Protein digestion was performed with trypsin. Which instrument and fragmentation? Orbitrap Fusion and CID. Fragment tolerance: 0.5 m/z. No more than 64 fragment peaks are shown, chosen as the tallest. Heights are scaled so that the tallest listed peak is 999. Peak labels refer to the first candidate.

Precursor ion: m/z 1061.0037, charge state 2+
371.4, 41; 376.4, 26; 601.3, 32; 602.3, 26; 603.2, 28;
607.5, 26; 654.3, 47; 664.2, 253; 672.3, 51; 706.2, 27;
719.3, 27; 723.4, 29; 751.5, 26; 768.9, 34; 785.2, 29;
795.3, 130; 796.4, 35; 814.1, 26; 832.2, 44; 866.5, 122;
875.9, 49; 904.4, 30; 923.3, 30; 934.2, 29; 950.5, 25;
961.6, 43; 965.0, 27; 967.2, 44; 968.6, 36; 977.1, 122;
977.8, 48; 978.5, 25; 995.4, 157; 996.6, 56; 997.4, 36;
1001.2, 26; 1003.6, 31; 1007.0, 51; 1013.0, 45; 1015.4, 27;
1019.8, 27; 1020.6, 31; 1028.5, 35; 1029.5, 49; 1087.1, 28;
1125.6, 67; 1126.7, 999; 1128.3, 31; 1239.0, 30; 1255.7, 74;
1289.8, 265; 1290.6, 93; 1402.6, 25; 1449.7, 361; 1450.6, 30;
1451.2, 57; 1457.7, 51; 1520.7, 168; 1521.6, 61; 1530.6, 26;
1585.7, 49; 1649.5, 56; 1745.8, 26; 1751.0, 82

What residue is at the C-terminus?
Lysine, written K.

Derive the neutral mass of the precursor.
Evaluating 2 × (m/z − 1.00728) gives 2119.993 Da.

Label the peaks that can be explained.
y1 +K[TMT6plex] 376.4, y3 +AC[Carbamidomethyl] 607.5, y4 +G 664.2, y5 +M 795.3, y6 +A 866.5, y7 +Y 1029.5, y8 +P 1126.7, y9 +Y 1289.8, y10 +C[Carbamidomethyl] 1449.7, y11 +A 1520.7, y13 +TE 1751.0, b4 371.4, b6 +TE 601.3, b7 +A 672.3, b9 +C[Carbamidomethyl]Y 995.4, b11 +PY 1255.7, b13 +AM 1457.7, b15 +GA 1585.7, b16 +C[Carbamidomethyl] 1745.8, b7-H2O 654.3, y5 13C 796.4, b9 13C 996.6, y9 13C 1290.6, y10 13C 1450.6, y11 13C 1521.6

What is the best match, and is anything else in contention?
TGIVTEAC[Carbamidomethyl]YPYAMGAC[Carbamidomethyl]K[TMT6plex] [secure]

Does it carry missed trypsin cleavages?
The peptide contains none.